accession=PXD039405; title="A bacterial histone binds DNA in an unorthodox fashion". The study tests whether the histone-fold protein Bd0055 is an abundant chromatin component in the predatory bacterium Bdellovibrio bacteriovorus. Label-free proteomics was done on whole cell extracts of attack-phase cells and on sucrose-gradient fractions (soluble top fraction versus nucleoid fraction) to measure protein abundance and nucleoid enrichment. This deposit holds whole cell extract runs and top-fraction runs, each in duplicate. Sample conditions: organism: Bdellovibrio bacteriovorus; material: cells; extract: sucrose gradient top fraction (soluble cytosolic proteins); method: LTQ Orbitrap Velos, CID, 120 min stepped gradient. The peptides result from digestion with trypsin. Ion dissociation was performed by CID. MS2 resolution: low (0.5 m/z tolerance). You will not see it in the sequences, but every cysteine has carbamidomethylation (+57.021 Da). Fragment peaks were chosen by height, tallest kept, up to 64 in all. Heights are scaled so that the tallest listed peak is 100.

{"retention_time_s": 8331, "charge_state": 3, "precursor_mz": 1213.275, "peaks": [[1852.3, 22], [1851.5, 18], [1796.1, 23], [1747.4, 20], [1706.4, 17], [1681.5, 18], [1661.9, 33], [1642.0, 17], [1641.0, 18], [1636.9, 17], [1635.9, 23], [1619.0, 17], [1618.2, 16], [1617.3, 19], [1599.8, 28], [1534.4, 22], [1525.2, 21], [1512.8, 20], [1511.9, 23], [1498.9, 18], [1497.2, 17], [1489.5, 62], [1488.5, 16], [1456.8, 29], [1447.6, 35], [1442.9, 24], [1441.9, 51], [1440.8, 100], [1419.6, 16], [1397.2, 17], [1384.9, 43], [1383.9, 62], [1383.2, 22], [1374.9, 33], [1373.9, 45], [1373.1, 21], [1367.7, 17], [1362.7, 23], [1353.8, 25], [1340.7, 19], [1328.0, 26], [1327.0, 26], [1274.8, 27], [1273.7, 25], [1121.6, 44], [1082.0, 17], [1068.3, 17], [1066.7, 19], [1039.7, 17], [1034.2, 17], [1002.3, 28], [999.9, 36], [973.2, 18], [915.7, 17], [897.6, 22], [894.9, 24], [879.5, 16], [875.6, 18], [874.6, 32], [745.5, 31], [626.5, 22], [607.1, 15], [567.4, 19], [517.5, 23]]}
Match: LTVQMAGTIDEDVDFSQFSLGGNPQIEVELSGLK [0.90]
PTMs: none
Share of listed intensity explained: 45%
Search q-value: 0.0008
Protein match: Uncharacterized protein (B9G79_07195, A0A1Z3N7B4)
Residues: 15-48
Precursor neutral mass: 3636.803 Da
Order taken from the database: L1-I9, D10-D12, V13-F15, S16-Q17, S19-L20, G22-N23, P24-I26, V28-E29, L30-K34
Marked peaks:
y5	517.5
y7	745.5
y8	874.6
y11^2+	607.1
y13	1383.9
y14	1440.8
y16	1641.0
y17^2+	894.9
y19^2+	1002.3
b9	915.7
b12	1274.8
b15	1635.9
b18^2+	999.9
b27^2+	1447.6
y20-H2O^2+	1066.7
b6-H2O	626.5
b9-H2O	897.6
b19-H2O^2+	1034.2
b26-H2O^2+ or b13	1373.9
y8 isotope	875.6
y13 isotope	1384.9
y14 isotope	1441.9
b15 isotope	1636.9
y16 isotope	1642.0